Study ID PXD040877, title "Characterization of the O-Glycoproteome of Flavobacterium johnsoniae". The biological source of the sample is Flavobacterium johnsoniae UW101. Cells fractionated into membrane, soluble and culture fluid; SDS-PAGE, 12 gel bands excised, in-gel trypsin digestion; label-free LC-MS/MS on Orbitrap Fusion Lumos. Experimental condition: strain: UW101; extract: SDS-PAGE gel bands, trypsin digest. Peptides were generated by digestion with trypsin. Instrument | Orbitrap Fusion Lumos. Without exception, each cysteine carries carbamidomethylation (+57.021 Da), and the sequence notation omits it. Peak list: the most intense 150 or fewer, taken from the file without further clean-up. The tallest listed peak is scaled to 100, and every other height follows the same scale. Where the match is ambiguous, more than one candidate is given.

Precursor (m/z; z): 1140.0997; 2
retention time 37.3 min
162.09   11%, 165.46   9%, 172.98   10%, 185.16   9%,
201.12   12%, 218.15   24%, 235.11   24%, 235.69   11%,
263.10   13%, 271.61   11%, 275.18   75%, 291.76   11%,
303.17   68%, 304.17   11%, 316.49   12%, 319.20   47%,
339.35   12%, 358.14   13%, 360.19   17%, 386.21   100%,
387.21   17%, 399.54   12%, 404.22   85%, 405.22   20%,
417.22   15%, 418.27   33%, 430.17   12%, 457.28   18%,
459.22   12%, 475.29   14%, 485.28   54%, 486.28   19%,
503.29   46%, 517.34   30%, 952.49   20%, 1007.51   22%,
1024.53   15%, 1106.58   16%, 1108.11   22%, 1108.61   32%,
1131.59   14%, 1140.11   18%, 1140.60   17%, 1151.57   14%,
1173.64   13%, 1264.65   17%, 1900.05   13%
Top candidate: [+26.0157]-LYTVINNSNKVEVM[+15.9949]DVVTAK
Confidence: 0.40
Could also be: -
Peak annotations: 201.12 [y2-17]; 218.15 [y2]; 275.18 [a2]; 303.17 [b2]; 304.17 [b2 13C]; 319.20 [y3]; 386.21 [b3-18]; 387.21 [b3-18 13C]; 404.22 [b3]; 405.22 [b3 13C]; 418.27 [y4]; 430.17 [int NNSN]; 475.29 [a4]; 485.28 [b4-18]; 486.28 [b4-18 13C]; 503.29 [b4]; 517.34 [y5]; 1007.51 [y9]; 1106.58 [y10]; 1108.11 [parent-64^2+]; 1108.61 [parent-64^2+ 13C]; 1131.59 [parent-17^2+]; 1140.11 [parent^2+]; 1140.60 [parent^2+ 13C]